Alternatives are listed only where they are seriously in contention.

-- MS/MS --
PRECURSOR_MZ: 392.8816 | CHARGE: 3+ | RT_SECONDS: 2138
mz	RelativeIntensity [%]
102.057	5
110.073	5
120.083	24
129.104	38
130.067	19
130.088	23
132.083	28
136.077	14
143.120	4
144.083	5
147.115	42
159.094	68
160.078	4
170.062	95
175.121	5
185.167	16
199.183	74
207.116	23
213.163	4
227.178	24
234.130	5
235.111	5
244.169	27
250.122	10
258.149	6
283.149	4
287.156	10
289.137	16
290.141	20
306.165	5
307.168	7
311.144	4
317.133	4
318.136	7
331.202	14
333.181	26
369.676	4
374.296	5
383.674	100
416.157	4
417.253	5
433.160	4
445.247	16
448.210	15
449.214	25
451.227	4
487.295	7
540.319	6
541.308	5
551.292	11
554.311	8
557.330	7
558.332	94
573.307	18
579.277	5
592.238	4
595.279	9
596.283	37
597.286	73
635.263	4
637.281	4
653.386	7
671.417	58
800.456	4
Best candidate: VNYFVHGVNK
How sure: highly likely, 90%
Next best: -
Modifications: none
Calculated mass: 1175.6087 Da
Share of listed intensity explained: 14%
Bonds covered: 5 of 9
Organism: Carnobacterium maltaromaticum
Order not fixed by the main ion series: V1-Y3, G7-N9
Fragment annotation: 147.115 [y_1], 129.104 [y_1-H2O], 120.083 [immonium F], 130.088 [y_1-NH3], 136.077 [immonium Y], 554.311 [y_5], 653.386 [y_6], 417.253 [y_4], 110.073 [immonium H], 800.456 [y_7]

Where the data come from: Conditions of this sample: material: bacterial cells; medium: meat simulation medium; time: exponential growth phase. Proteins were subjected to digestion with trypsin. Which instrument and fragmentation? Q Exactive HF-X and HCD.